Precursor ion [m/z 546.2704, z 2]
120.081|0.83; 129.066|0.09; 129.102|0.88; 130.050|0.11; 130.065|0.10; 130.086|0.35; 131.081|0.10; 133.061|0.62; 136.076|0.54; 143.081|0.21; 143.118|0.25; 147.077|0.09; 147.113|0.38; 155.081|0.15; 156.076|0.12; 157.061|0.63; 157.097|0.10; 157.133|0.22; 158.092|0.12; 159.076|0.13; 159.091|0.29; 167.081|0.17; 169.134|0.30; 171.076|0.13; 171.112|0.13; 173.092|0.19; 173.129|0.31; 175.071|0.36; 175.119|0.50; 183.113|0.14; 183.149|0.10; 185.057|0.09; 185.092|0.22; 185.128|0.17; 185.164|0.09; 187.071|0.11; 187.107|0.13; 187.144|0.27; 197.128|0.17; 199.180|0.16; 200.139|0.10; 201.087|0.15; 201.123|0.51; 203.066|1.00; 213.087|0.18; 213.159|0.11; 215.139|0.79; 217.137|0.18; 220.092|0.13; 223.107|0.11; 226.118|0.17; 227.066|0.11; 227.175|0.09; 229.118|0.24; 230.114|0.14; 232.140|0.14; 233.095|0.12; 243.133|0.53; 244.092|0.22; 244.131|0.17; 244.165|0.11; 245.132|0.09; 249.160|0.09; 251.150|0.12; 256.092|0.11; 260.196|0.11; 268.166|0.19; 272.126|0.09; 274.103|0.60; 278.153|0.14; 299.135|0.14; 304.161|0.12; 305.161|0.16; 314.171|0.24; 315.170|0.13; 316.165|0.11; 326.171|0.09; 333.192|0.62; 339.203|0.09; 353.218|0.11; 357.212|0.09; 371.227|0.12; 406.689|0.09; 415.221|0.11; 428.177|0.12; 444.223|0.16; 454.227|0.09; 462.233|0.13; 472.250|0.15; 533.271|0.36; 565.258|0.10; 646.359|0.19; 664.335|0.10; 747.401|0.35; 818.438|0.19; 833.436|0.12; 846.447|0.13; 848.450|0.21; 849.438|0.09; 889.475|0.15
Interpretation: SDAATIAEWK
Certainty: 99%
Formula: C48H74N12O17; Share of listed intensity explained: 32%; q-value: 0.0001; Protein match: Spectrin beta chain, non-erythrocytic 1 (Sptbn1, Q62261); Species: Mus musculus; Precursor neutral mass: 1090.526 Da; Specificity: one end was not made by the enzyme
Ion assignments:
b2 203.066
y1-H2O 129.102
y2 333.192
b3 274.103
y1 147.113
y4 533.271
a2 175.071
y1-NH3 130.086
y6 747.401
immonium W 159.091
internal-IAE 314.171
y7 818.438
y5 646.359
y3-H2O 444.223
y8 889.475
y3 462.233
y5-NH3(2+) 315.170
b5-H2O 428.177
y2-NH3 316.165
b3-H2O 256.092
internal-TIAE 415.221
b2-H2O 185.057
internal-AATI 357.212

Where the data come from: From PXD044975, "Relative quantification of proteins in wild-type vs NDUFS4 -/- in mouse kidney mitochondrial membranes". The sample was obtained from Mus musculus. The sample: material: kidney mitochondrial membranes; genotype: Ndufs4 knockout (-/-); health: Leigh syndrome model; time: age 4-5 weeks. Digest: trypsin. Instrument and fragmentation method: Q Exactive HF, HCD.